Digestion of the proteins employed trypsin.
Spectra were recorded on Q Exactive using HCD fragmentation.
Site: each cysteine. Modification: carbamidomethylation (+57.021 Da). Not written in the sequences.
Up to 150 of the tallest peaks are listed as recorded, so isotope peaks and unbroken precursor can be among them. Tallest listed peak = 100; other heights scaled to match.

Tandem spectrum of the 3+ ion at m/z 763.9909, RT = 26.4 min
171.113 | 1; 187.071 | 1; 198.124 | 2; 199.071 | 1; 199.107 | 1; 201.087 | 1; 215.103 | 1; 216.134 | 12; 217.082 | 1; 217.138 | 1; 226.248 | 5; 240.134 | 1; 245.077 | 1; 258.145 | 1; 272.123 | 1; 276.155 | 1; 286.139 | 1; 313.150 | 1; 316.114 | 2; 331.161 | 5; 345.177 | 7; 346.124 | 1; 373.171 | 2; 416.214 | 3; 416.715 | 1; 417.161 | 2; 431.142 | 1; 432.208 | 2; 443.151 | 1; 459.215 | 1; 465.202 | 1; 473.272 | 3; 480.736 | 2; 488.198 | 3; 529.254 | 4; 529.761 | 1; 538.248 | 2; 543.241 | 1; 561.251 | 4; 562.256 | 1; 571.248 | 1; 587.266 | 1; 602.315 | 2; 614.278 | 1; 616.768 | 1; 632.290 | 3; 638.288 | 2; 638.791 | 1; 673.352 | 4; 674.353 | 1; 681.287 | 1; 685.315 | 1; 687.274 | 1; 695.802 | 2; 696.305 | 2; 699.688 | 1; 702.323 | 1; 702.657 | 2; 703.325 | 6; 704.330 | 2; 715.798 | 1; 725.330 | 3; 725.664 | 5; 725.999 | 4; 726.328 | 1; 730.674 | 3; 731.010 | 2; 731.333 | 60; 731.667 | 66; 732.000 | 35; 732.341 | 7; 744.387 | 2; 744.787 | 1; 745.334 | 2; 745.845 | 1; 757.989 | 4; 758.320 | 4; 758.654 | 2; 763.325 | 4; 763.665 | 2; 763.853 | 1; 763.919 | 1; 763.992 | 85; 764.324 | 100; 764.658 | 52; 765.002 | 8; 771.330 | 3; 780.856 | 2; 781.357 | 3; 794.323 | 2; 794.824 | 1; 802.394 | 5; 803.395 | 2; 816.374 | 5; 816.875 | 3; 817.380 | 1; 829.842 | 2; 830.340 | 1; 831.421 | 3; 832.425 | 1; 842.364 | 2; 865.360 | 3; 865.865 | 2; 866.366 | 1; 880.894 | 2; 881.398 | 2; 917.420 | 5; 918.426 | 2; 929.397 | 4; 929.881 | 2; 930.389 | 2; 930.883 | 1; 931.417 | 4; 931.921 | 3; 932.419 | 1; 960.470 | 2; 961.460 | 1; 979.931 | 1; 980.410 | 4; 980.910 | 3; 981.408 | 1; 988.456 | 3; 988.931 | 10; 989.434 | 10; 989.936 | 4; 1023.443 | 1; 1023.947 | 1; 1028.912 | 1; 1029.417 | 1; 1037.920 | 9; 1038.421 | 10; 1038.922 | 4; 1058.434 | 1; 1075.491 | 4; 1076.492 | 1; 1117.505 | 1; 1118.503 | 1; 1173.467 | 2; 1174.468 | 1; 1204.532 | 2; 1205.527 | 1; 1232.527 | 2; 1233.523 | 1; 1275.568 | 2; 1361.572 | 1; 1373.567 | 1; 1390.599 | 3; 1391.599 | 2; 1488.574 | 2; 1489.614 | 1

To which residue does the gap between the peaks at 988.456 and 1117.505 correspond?
The gap is 129.049, which matches glutamate (E), residue mass 129.043.

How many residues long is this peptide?
Number of residues: 21.

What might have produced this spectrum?
SKDTEAAVDAEDESAAEKS(ph)EK
Confidence: high
Also possible: -

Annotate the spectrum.
* 171.113 = int AV
* 187.071 = int DA
* 198.124 = b2-H2O
* 199.071 = int DT-H2O
* 199.107 = b2-NH3
* 201.087 = int EA
* 215.103 = int VD
* 216.134 = b2
* 217.082 = int DT
* 217.138 = b2 13C
* 245.077 = int ED
* 258.145 = y2-H2O
* 272.123 = b5-H2O 2+
* 276.155 = y2
* 286.139 = int AVD
* 313.150 = b3-H2O
* 316.114 = int DAE
* 331.161 = b3
* 345.177 = y3-H3PO4
* 346.124 = int DTE
* 373.171 = int TEAA
* 416.214 = y8-H3PO4 2+
* 416.715 = y8-H3PO4 2+ 13C
* 417.161 = int DTEA
* 431.142 = int DAED
* 432.208 = b4
* 443.151 = y3
* 459.215 = b9 2+
* 465.202 = y8 2+
* 473.272 = y4-H3PO4
* 480.736 = y9-H3PO4 2+
* 538.248 = y10-H3PO4 2+
* 543.241 = b5-H2O
* 561.251 = b5
* 562.256 = b5 13C
* 571.248 = y4
* 602.315 = y5-H3PO4
* 614.278 = b6-H2O
* 616.768 = b12 2+
* 632.290 = b6
* 638.288 = y12-H3PO4 2+
* 638.791 = y12-H3PO4 2+ 13C
* 673.352 = y6-H3PO4
* 674.353 = y6-H3PO4 13C
* 681.287 = b13 2+
* 685.315 = b7-H2O
* 687.274 = y12 2+
* 695.802 = y13-H3PO4 2+
* 696.305 = y13-H3PO4 2+ 13C
* 703.325 = b7
* 704.330 = b7 13C
* 715.798 = b14-H2O 2+
* 731.333 = parent-H3PO4 3+
* 731.667 = parent-H3PO4 3+ 13C
* 732.000 = parent-H3PO4 3+ 13C2
* 732.341 = parent-H3PO4 3+ 13C3
* 744.387 = y7-H3PO4
* 744.787 = y13 2+
* 745.334 = y14-H3PO4 2+
* 757.989 = parent-H2O 3+
* 758.320 = parent-H2O 3+ 13C
* 758.654 = parent-H2O 3+ 13C2
* 763.992 = parent 3+
* 764.324 = parent 3+ 13C
* 764.658 = parent 3+ 13C2
* 771.330 = y6
* 780.856 = y15-H3PO4 2+
* 781.357 = y15-H3PO4 2+ 13C
* 794.323 = y14 2+
* 794.824 = y14 2+ 13C
* 802.394 = b8
* 803.395 = b8 13C
* 816.374 = y16-H3PO4 2+
* 816.875 = y16-H3PO4 2+ 13C
* 817.380 = y16-H3PO4 2+ 13C2
* 829.842 = y15 2+
* 830.340 = y15 2+ 13C
* 831.421 = y8-H3PO4
* 832.425 = y8-H3PO4 13C
* 842.364 = y7
* 865.360 = y16 2+
* 865.865 = y16 2+ 13C
* 866.366 = y16 2+ 13C2
* 880.894 = y17-H3PO4 2+
* 881.398 = y17-H3PO4 2+ 13C
* 917.420 = b9
* 918.426 = b9 13C
* 929.397 = y8
* 929.881 = y17 2+
* 930.389 = y17 2+ 13C
* 930.883 = y17 2+ 13C2
* 931.417 = y18-H3PO4 2+
* 931.921 = y18-H3PO4 2+ 13C
* 932.419 = y18-H3PO4 2+ 13C2
* 960.470 = y9-H3PO4
* 980.410 = y18 2+
* 980.910 = y18 2+ 13C
* 981.408 = y18 2+ 13C2
* 988.456 = b10
* 988.931 = y19-H3PO4 2+
* 989.434 = y19-H3PO4 2+ 13C
* 989.936 = y19-H3PO4 2+ 13C2
* 1023.443 = b20-H3PO4 2+
* 1023.947 = b20-H3PO4 2+ 13C
* 1028.912 = y19-H2O 2+
* 1029.417 = y19-H2O 2+ 13C
* 1037.920 = y19 2+
* 1038.421 = y19 2+ 13C
* 1038.922 = y19 2+ 13C2
* 1058.434 = y9
* 1075.491 = y10-H3PO4
* 1076.492 = y10-H3PO4 13C
* 1117.505 = b11
* 1118.503 = b11 13C
* 1173.467 = y10
* 1174.468 = y10 13C
* 1204.532 = y11-H3PO4
* 1205.527 = y11-H3PO4 13C
* 1232.527 = b12
* 1233.523 = b12 13C
* 1275.568 = y12-H3PO4
* 1361.572 = b13
* 1390.599 = y13-H3PO4
* 1391.599 = y13-H3PO4 13C
* 1488.574 = y13

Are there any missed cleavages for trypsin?
Yes; the enzyme missed 2, after K2 and K18.

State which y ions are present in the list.
y2, y3, y4, y6, y7, y8, y9, y10, y12, y13, y14, y15, y16, y17, y18 and y19.

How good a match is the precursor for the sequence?
From the calculated m/z, 763.9917, an error of -1.1 ppm follows.

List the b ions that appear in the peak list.
b2, b3, b4, b5, b6, b7, b8, b9, b10, b11, b12 and b13.